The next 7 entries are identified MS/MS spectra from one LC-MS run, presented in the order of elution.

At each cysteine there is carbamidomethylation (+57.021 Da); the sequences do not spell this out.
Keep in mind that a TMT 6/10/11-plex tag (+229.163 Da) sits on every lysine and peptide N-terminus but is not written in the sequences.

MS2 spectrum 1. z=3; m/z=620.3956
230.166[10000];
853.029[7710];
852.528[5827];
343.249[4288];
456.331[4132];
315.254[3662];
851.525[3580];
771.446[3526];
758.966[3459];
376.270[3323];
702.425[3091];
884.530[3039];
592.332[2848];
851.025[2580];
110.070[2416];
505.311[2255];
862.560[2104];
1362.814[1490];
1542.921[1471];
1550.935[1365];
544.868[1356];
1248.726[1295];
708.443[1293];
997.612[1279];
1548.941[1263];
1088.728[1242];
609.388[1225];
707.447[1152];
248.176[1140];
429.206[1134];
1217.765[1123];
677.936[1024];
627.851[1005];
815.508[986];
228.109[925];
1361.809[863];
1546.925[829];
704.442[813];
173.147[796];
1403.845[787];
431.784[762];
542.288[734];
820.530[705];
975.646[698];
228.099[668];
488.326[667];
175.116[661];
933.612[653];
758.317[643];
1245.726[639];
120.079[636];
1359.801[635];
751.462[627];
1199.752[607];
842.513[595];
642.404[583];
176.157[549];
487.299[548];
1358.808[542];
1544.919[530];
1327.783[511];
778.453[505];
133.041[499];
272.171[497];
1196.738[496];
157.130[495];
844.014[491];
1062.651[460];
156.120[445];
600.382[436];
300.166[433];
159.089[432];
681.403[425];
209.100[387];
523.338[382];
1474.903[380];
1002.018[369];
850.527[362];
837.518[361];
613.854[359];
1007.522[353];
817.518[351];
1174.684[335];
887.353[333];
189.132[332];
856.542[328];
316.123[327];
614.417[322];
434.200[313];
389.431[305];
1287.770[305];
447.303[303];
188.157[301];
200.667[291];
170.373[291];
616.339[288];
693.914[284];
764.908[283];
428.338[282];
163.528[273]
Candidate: IIWELIKEK (prob. 99%)
Precursor error: -13.5 ppm
Matched intensity: 48%
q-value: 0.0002
Precursor neutral mass: 1858.165 Da
Stretches of unproven order: none
Explained peaks: imm W (159.09); tag ion (230.17); a1+ (315.25); b1+ (343.25); y1+ (376.27); a2+ (428.34); int(IWE) (429.21); y3++ (431.78); b2+ (456.33); y2-H2O+ (487.30); y4++ (488.33); y2+ (505.31); int(IWEL) (542.29); y5++ (544.87); y6-H2O++ (600.38); y6++ (609.39); a3+ (614.42); b3+ (642.40); b7++ (677.94); y7-NH3++ (693.91); y7++ (702.43); y8++ (758.97); b4+ (771.45); a5+ (856.54); y3+ (862.56); b5+ (884.53); y4+ (975.65); b6+ (997.61); y5+ (1088.73); y6-H2O+ (1199.75); y6+ (1217.77); y7+ (1403.85)

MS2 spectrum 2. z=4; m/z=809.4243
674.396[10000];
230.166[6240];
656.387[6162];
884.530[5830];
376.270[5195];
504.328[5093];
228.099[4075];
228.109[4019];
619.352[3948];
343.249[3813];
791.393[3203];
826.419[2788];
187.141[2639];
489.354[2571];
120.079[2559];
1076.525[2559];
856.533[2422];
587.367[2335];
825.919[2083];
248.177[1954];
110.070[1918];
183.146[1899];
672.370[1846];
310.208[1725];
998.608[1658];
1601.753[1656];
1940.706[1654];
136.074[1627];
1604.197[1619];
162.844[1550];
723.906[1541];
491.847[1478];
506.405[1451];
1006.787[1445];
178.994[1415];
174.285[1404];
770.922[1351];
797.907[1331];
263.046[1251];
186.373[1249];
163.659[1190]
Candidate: LPFSPIITLEEDGKCPSTGDDQK (prob. 90%)
Precursor error: -12.9 ppm
Matched intensity: 57%
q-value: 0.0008
Precursor neutral mass: 3233.668 Da
Stretches of unproven order: P2-F3, P5-I6, I7-D12, G13-C15, P16-T18, G19-D20
Explained peaks: imm F (120.08); tag ion (230.17); b1+ (343.25); y1+ (376.27); y2+ (504.33); b3+ (587.37); y3+ (619.35); b4-H2O+ (656.39); b4+ (674.40); y5+ (791.39); y11++ (825.92); y11++ 13C (826.42); a6+ (856.53); b6+ (884.53); y8+ (1076.53)

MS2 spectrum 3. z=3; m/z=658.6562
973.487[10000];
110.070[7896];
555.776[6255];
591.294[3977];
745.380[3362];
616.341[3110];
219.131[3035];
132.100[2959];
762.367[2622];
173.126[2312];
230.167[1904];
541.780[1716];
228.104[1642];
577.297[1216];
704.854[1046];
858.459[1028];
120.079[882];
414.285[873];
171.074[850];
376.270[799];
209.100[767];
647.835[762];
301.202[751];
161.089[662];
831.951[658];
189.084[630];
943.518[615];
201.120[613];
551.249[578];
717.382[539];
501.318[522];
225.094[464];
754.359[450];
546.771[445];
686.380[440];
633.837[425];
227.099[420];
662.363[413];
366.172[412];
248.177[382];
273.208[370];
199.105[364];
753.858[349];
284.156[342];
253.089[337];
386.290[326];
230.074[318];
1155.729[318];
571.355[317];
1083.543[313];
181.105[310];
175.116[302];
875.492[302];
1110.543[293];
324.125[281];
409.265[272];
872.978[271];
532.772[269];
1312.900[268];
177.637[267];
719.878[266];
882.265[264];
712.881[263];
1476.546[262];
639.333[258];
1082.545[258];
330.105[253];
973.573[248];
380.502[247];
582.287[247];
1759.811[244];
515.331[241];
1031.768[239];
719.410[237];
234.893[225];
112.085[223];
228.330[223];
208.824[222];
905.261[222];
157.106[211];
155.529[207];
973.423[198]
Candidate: AISDELDHALNDMTSI (prob. 90%)
Precursor error: -7.4 ppm
Matched intensity: 74%
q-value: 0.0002
Precursor neutral mass: 1972.947 Da
Stretches of unproven order: M13-T14
Explained peaks: imm H (110.07); y1+ (132.10); int(TS-CO) (161.09); int(TS-H2O) (171.07); int(HA-CO) (181.11); int(TS) (189.08); y2-H2O+ (201.12); int(HA) (209.10); y2+ (219.13); int(DH-CO) (225.09); int(ND) (230.07); tag ion (230.17); int(DH) (253.09); a1+ (273.21); b1+ (301.20); int(DHA) (324.13); int(LDH) (366.17); a2+ (386.29); b2+ (414.29); b3+ (501.32); b8-H2O++ (546.77); b8++ (555.78); b9-H2O++ (582.29); b9++ (591.29); b4+ (616.34); b10++ (647.84); b11++ (704.85); a5+ (717.38); b5+ (745.38); b12-NH3++ (753.86); b12-NH3++ 13C (754.36); b12++ (762.37); b6+ (858.46); b7+ (973.49); a8+ (1082.55); a8+ 13C (1083.54); b8+ (1110.54)

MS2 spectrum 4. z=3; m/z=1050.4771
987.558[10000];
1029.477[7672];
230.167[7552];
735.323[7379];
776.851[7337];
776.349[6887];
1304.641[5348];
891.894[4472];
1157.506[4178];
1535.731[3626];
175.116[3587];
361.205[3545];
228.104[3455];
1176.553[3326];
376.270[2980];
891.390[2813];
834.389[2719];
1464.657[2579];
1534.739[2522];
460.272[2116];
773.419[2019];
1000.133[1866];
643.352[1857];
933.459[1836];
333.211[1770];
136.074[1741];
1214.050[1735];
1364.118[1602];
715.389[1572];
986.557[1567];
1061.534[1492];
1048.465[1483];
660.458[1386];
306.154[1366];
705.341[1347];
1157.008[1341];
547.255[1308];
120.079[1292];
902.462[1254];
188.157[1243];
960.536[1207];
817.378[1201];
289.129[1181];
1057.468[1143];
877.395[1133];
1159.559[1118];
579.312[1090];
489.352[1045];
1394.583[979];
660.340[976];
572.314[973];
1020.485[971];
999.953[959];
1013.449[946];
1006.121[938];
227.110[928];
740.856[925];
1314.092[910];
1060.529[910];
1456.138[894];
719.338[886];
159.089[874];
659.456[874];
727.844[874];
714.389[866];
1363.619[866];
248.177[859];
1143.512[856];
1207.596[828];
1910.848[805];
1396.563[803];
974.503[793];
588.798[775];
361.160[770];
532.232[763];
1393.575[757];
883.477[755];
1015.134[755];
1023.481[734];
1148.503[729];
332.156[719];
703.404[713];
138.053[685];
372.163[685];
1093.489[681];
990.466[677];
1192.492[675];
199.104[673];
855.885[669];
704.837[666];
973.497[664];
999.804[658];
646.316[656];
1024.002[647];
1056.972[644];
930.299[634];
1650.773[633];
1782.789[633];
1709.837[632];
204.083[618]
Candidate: MVCDVVSRMEDTEPFSAELLSAM[+15.9949]MR (prob. 98%)
Precursor error: -15.2 ppm
Matched intensity: 50%
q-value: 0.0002
Precursor neutral mass: 3148.409 Da
Stretches of unproven order: C3-D4, M9-D11, T12-E13, P14-F15, A17-E18, L19-M23
Explained peaks: imm F (120.08); y1+ (175.12); tag ion (230.17); y2-NH3+ (289.13); y2+ (306.15); int(PFS) (332.16); a1+ (333.21); b1+ (361.21); b2+ (460.27); int(PFSAE) (532.23); y5-CH4SO+ (547.26); b8++ (588.80); y6-CH4SO+ (660.34); b4+ (735.32); y7-CH4SO+ (773.42); b11++ (776.35); b11++ 13C (776.85); b5+ (834.39); b13++ (891.39); b13++ 13C (891.89); y8-CH4SO+ (902.46); b6+ (933.46); y9-CH4SO+ (973.50); y9-CH4SO+ 13C (974.50); b15++ (1013.45); b7+ (1020.49); b16-NH3++ (1048.47); b16++ (1056.97); b16++ 13C (1057.47); y10-CH4SO+ (1060.53); b18-NH3++ (1148.50); b18++ (1157.01); b8-NH3+ (1159.56); y11-CH4SO+ (1207.60); y12-CH4SO+ (1304.64); y14-CH4SO+ (1534.74); y14-CH4SO+ 13C (1535.73)

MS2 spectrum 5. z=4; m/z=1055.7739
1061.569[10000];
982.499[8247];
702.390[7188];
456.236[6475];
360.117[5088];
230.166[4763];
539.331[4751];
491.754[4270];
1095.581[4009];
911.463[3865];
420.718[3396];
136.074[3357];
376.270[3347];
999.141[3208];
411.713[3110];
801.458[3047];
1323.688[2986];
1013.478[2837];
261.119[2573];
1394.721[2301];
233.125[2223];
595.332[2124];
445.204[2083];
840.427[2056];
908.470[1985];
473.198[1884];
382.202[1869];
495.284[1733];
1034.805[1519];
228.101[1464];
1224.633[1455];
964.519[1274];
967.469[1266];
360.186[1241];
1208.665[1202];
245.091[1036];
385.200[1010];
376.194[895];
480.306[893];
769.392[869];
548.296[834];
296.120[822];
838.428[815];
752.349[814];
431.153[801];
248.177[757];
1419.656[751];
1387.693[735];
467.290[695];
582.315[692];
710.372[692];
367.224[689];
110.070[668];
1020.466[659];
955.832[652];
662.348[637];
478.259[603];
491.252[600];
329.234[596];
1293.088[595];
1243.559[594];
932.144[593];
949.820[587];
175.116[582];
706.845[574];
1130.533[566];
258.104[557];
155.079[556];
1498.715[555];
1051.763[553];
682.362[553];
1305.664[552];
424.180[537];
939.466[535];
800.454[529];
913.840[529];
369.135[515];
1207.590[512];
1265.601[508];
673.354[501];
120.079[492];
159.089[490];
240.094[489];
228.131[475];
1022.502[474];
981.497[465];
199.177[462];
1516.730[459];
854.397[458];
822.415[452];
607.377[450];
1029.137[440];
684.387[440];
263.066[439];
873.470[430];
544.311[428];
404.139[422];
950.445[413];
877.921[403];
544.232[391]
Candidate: HLDSSAAAIIDAPM[+15.9949]DIPGLNLSQQEYYPYVYYK (prob. 99%)
Precursor error: -13.4 ppm
Matched intensity: 75%
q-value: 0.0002
Precursor neutral mass: 4219.066 Da
Stretches of unproven order: P13-Q24
Explained peaks: imm H (110.07); imm Y (136.07); int(PG) (155.08); int(LN) (228.13); tag ion (230.17); int(YP-CO) (233.13); int(QE-H2O) (240.09); int(PM[+15.9949]) (245.09); int(QE) (258.10); int(YP) (261.12); int(M[+15.9949]D) (263.07); int(PM[+15.9949]D) (360.12); int(PYV) (360.19); b1+ (367.22); b5-H2O++ (376.19); y1+ (376.27); int(PGLN) (382.20); b5++ (385.20); b6-H2O++ (411.71); b6++ (420.72); int(YYP) (424.18); int(DAPM[+15.9949]) (431.15); b7++ (456.24); int(PM[+15.9949]DI) (473.20); b2+ (480.31); b8++ (491.75); int(PGLNL) (495.28); y2+ (539.33); b9++ (548.30); int(PGLNLS) (582.32); b3+ (595.33); b11++ (662.35); b4+ (682.36); y3+ (702.39); b5+ (769.39); y4+ (801.46); b6-H2O+ (822.42); b6+ (840.43); y11-H2O++ (877.92); b7+ (911.46); y5+ (964.52); b8+ (982.50); y6+ (1061.57); b9+ (1095.58); b10+ (1208.67); y7+ (1224.63); b11+ (1323.69); y8+ (1387.69); b12+ (1394.72); b26++ (1498.72); y9+ (1516.73)

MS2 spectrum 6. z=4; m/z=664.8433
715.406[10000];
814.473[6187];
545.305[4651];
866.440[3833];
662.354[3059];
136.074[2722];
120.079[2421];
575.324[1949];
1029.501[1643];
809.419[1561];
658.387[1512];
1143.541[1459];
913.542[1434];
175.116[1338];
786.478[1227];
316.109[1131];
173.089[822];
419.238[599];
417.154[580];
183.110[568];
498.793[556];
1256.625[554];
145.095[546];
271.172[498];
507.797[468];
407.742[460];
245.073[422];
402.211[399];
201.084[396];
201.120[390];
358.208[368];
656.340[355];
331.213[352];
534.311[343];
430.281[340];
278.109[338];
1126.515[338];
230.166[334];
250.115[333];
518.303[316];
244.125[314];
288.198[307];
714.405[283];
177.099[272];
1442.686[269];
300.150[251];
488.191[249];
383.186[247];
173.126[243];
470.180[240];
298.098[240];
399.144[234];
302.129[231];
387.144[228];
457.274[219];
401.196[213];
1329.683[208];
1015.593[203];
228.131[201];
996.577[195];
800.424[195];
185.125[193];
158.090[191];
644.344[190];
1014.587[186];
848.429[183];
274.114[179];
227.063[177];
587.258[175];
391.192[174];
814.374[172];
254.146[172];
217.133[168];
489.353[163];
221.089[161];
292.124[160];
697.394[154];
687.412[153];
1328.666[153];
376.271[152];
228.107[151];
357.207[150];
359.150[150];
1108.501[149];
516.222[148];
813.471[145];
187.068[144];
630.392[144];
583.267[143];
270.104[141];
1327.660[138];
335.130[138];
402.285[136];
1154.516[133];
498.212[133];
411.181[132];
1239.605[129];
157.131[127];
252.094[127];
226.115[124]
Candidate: TVDIGVVTAEDALNYGFSGVMLR (prob. 99%)
Precursor error: -12.8 ppm
Matched intensity: 90%
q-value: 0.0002
Precursor neutral mass: 2655.344 Da
Stretches of unproven order: A9-E10
Explained peaks: imm F (120.08); imm Y (136.07); int(TA-CO) (145.10); int(AL-CO) (157.13); y1-NH3+ (158.09); int(TA) (173.09); int(VT-CO) (173.13); y1+ (175.12); int(VT-H2O) (183.11); int(AL) (185.13); int(DA) (187.07); int(AE) (201.08); int(VT) (201.12); int(YG) (221.09); int(SGV-H2O) (226.12); int(ED-H2O) (227.06); int(LN) (228.13); tag ion (230.17); int(SGV) (244.13); int(ED) (245.07); int(NY-CO) (250.12); y2-NH3+ (271.17); int(GFS-H2O) (274.11); int(NY) (278.11); y2+ (288.20); int(GFS) (292.12); int(AED-H2O) (298.10); int(DAL) (300.15); int(TAE) (302.13); int(AED) (316.11); b1+ (331.21); int(NYG) (335.13); int(GVVT) (357.21); int(AEDA) (387.14); int(LNY) (391.19); int(VTAE) (401.20); y3-NH3+ (402.21); a2+ (402.29); int(TAED) (417.15); y3+ (419.24); b2+ (430.28); y4+ (518.30); b3+ (545.31); y5+ (575.32); a4+ (630.39); y6-H2O+ (644.34); b4+ (658.39); y6+ (662.35); a5+ (687.41); b5-H2O+ (697.39); b5+ (715.41); a6+ (786.48); y7+ (809.42); b6+ (814.47); y8-H2O+ (848.43); y8+ (866.44); b7+ (913.54); b8-H2O+ (996.58); b8+ (1014.59); b8+ 13C (1015.59); y9+ (1029.50); y10-NH3+ (1126.52); y10+ (1143.54); y11-NH3+ (1239.61); y11+ (1256.63); y12+ (1327.66); p++ (1328.67); b11+ (1329.68); y13+ (1442.69)

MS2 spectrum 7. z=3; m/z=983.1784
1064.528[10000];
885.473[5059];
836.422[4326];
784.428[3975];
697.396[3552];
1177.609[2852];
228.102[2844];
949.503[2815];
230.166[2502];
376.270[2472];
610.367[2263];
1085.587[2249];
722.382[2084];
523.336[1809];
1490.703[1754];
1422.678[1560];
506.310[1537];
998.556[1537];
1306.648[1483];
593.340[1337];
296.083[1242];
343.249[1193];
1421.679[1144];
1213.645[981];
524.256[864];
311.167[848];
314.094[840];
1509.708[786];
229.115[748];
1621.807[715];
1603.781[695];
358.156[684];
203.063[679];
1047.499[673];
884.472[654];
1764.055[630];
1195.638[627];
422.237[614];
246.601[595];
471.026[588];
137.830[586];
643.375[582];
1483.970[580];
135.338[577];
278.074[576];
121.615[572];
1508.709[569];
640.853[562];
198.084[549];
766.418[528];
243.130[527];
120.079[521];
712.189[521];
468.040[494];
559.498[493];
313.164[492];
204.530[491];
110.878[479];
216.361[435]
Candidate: IYSENLDLEDSLLQSLTSSSFK (prob. 99%)
Precursor error: -11.7 ppm
Matched intensity: 78%
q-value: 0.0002
Precursor neutral mass: 2946.513 Da
Stretches of unproven order: none
Explained peaks: imm F (120.08); int(DS) (203.06); int(LD) (229.12); tag ion (230.17); int(LE) (243.13); b1+ (343.25); int(DLE) (358.16); y1+ (376.27); b2+ (506.31); y2+ (523.34); b3+ (593.34); y3+ (610.37); y4+ (697.40); b4+ (722.38); y5-H2O+ (766.42); y5+ (784.43); b5+ (836.42); y6+ (885.47); b6+ (949.50); y7+ (998.56); b7-NH3+ (1047.50); b7+ (1064.53); y8+ (1085.59); b8+ (1177.61); y9-H2O+ (1195.64); y9+ (1213.65); b9+ (1306.65); b10+ (1421.68); b10+ 13C (1422.68); b11-H2O+ (1490.70); b11+ (1508.71); b11+ 13C (1509.71); b12-H2O+ (1603.78)

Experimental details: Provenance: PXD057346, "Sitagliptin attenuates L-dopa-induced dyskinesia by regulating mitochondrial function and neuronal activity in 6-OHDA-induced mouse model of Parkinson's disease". The sample derives from Mus musculus. Cleaved with trypsin. Data were collected with HCD fragmentation on Orbitrap Exploris 240.